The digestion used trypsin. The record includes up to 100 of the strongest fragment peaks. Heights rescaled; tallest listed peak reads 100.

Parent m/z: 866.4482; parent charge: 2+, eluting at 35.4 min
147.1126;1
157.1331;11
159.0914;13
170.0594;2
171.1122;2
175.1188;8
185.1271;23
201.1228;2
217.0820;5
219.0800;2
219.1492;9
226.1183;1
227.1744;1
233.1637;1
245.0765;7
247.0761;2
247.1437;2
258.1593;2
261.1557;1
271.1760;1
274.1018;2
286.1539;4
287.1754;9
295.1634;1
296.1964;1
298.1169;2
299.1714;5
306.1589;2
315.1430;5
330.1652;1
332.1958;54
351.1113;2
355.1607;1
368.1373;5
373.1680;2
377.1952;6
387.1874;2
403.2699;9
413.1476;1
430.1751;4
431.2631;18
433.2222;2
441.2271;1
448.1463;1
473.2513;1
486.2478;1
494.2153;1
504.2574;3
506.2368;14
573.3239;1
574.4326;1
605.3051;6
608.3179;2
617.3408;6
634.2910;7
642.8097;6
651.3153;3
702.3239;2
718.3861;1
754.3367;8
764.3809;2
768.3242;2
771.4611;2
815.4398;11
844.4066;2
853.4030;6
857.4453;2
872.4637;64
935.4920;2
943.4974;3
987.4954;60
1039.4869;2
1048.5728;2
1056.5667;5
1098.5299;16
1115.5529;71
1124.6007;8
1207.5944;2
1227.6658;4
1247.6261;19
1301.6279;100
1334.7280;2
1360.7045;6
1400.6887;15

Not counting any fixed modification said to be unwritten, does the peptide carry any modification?
Negative.

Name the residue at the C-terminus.
Arginine, written R.

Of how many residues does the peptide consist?
It contains 15 residues.

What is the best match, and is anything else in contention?
  AIFVWQDGPLVEAMR | confident

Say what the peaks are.
ion	m/z
a2	157.13
W immonium	159.09
y1	175.12
b2	185.13
FV-28 internal	219.15
FV internal	247.14
VW-28 internal	258.16
VW internal	286.15
y2	306.16
WQ internal	315.14
b3	332.20
y3	377.20
a4	403.27
b4	431.26
FVW internal	433.22
y4	506.24
y5	605.31
b5	617.34
y11-17^2+	642.81
y11^2+	651.32
y6	718.39
y7	815.44
parent-18^2+	857.45
y8	872.46
y9	987.50
y10-17	1098.53
y10	1115.55
y11	1301.63
y12	1400.69

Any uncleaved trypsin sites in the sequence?
Zero missed sites.

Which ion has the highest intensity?
The peak at m/z 1301.6279 is the ion y11, which here means the last 11 residues (WQDGPLVEAMR), charge 1+.

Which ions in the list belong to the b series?
b2, b3, b4 and b5.

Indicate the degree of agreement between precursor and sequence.
m/z calculated: 866.4480. Resulting error: +0.3 ppm.